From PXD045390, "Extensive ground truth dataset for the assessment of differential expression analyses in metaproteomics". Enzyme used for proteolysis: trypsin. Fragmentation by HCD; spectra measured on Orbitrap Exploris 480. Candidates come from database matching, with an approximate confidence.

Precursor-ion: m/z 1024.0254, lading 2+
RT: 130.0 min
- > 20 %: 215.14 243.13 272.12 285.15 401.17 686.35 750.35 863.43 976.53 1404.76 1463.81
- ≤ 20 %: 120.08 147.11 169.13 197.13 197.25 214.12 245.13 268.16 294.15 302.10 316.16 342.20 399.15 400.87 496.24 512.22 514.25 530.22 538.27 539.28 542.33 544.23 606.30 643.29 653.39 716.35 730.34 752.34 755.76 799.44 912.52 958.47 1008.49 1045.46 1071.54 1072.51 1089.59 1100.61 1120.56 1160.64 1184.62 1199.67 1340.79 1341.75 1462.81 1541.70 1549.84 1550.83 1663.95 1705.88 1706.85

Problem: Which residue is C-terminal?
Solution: Lysine [K].

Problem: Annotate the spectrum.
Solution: F immonium at 120.08 | y1 at 147.11 | a2 at 215.14 | b2 at 243.13 | int(PF) at 245.13 | int(VGD) at 272.12 | y2 at 294.15 | int(GDE) at 302.10 | b3 at 342.20 | int(GDEP) at 399.15 | int(VGDE) at 401.17 | b5-H2O at 496.24 | b5 at 514.25 | y4 at 538.27 | int(PFALL) at 542.33 | b6 at 643.29 | y6-CH4SO at 686.35 | y6 at 750.35 | y7-CH4SO at 799.44 | y7 at 863.43 | y8-CH4SO at 912.52 | y8 at 976.53 | b10 at 1071.54 | y9 at 1089.59 | y10 at 1160.64 | b11 at 1184.62 | y12 at 1404.76 | y15 at 1705.88

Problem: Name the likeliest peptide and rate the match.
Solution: EIVGDEPFALLLPDMIM(ox)K
Conf.: 95%